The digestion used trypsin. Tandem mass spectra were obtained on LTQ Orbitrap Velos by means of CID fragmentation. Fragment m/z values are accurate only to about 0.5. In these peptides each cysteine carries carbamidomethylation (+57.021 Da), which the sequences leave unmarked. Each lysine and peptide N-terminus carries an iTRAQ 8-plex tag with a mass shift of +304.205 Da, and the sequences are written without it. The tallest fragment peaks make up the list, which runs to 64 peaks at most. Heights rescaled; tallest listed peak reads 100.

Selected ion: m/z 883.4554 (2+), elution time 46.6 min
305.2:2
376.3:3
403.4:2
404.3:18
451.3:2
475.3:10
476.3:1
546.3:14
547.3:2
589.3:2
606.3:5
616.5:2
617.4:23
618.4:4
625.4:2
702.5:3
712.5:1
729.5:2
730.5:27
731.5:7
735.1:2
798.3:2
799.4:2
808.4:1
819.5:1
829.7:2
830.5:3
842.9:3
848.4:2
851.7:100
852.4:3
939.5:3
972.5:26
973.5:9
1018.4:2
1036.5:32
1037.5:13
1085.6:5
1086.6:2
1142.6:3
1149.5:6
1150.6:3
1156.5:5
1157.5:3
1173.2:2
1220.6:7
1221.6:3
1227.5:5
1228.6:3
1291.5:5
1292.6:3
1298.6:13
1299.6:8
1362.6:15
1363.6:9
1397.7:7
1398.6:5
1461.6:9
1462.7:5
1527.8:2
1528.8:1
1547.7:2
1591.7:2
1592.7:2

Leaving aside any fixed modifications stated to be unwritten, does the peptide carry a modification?
Yes: oxidation on M8.

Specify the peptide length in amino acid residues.
Number of residues: 14.

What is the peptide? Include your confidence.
{"VAAALPGM(ox)ESTQDR": "confident"}

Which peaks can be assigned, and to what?
606.3 y5 | 939.5 y8 | 1036.5 y9 | 1149.5 y10 | 1220.6 y11 | 1291.5 y12 | 1362.6 y13 | 404.3 b1 | 475.3 b2 | 546.3 b3 | 617.4 b4 | 730.5 b5 | 1591.7 b13 | 1018.4 y9-H2O | 712.5 b5-H2O | 1142.6 b9-H2O | 376.3 a1 | 702.5 a5 | 476.3 b2 isotope | 547.3 b3 isotope | 618.4 b4 isotope | 731.5 b5 isotope | 1037.5 y9 isotope | 1150.6 y10 isotope | 1221.6 y11 isotope | 1292.6 y12 isotope | 1363.6 y13 isotope | 1592.7 b13 isotope

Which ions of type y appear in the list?
y5, y8, y9, y10, y11, y12 and y13.

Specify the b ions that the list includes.
b1, b2, b3, b4, b5 and b13.

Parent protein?
Ras-related protein Rab-6A (Rab6a, Q9WVB1, Rattus norvegicus), residues 170 to 183 (shared; other genes: 1).

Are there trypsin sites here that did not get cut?
No.